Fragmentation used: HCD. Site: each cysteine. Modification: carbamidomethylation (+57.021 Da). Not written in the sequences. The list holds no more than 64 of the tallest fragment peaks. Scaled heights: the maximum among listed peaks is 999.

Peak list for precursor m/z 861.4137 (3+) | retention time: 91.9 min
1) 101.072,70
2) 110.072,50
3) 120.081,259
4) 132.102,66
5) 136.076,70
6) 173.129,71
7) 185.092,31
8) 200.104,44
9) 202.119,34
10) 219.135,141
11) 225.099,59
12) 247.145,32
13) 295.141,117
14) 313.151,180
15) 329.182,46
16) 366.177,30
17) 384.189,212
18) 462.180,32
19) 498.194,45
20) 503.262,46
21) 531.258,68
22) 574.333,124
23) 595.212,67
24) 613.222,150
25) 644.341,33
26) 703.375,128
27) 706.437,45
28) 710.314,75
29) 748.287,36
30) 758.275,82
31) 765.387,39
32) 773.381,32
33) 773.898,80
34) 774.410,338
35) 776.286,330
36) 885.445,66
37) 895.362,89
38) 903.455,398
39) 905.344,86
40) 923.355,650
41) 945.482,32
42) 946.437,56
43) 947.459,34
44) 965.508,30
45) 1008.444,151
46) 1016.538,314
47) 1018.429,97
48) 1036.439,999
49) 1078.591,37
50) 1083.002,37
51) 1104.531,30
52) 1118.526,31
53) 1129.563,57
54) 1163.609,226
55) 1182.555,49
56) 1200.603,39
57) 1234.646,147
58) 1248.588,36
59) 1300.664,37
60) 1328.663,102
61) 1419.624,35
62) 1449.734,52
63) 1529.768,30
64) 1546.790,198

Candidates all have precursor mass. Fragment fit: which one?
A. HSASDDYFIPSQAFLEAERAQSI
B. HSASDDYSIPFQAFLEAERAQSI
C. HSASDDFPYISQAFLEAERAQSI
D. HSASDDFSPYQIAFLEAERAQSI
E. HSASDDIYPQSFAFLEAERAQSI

HSASDDYFIPSQAFLEAERAQSI (A).

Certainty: secure
Peak assignments: 101.072 = immonium Q | 110.072 = immonium H | 120.081 = immonium F | 132.102 = y1 | 136.076 = immonium Y | 185.092 = int PS | 200.104 = int QA | 219.135 = y2 | 225.099 = b2 | 295.141 = int PSQ-H2O | 313.151 = int PSQ | 329.182 = y3-H2O | 384.189 = int PSQA | 462.180 = b8²⁺ | 498.194 = b5 | 531.258 = int PSQAF | 574.333 = y5 | 595.212 = b6-H2O | 613.222 = b6 | 644.341 = int PSQAFL | 703.375 = y6 | 710.314 = b13²⁺ | 748.287 = a7 | 758.275 = b7-H2O | 765.387 = y14-NH3²⁺ | 773.898 = y14²⁺ | 774.410 = y7 | 776.286 = b7 | 885.445 = y8-H2O | 895.362 = a8 | 903.455 = y8 | 905.344 = b8-H2O | 923.355 = b8 | 1008.444 = a9 | 1016.538 = y9 | 1018.429 = b9-H2O | 1036.439 = b9 | 1083.002 = b19²⁺ | 1118.526 = b20²⁺ | 1163.609 = y10 | 1182.555 = b21²⁺ | 1234.646 = y11 | 1419.624 = b13 | 1449.734 = y13 | 1529.768 = y14-NH3 | 1546.790 = y14